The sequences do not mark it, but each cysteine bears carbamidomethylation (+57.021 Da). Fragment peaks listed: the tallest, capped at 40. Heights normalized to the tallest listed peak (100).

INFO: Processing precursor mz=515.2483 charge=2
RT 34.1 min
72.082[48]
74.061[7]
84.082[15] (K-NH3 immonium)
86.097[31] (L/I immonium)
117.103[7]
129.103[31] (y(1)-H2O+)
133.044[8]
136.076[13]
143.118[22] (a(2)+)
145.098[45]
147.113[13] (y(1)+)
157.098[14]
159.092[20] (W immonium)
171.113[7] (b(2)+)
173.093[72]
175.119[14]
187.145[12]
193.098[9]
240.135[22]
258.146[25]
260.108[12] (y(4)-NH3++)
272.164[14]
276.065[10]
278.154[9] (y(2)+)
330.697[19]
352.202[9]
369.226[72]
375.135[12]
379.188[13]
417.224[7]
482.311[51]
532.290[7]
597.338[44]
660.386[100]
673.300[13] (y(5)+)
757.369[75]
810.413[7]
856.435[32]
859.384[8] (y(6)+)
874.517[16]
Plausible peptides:
1. GLWHEEMK - very likely
PTMs: none
Formula: C46H68N12O13S
Monoisotopic mass: 1028.4750 Da
Share of listed intensity explained: 19%
Bond coverage: 4 of 7
Protein match: Ribonucleoside-diphosphate reductase large subunit (RRM1, P23921)
Taxon: Homo sapiens
Measured neutral mass: 1028.482 Da
Order not fixed by the main ion series: G1-L2, H4-E6
Apparently also in the isolation window: TAVCDIPPR (2+, m/z 514.77): b(2)+ 173.093, y(1)+ 175.119, b(3)+ 272.164, y(3)+ 369.226, y(4)+ 482.311, y(5)+ 597.338, y(6)+ 757.369, y(7)+ 856.435

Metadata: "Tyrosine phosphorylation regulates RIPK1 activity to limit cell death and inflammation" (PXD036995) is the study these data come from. Source species: Homo sapiens. Sample details: strain: HEK293T; material: cells; genotype: overexpression of Flag-tagged human RIPK1; treatment: anti-Flag pull-down of Flag-RIPK1; extract: anti-Flag immunoprecipitate, in-gel tryptic digest. The proteins underwent trypsin digestion. Instrument used: Orbitrap Fusion. Fragmentation used: HCD.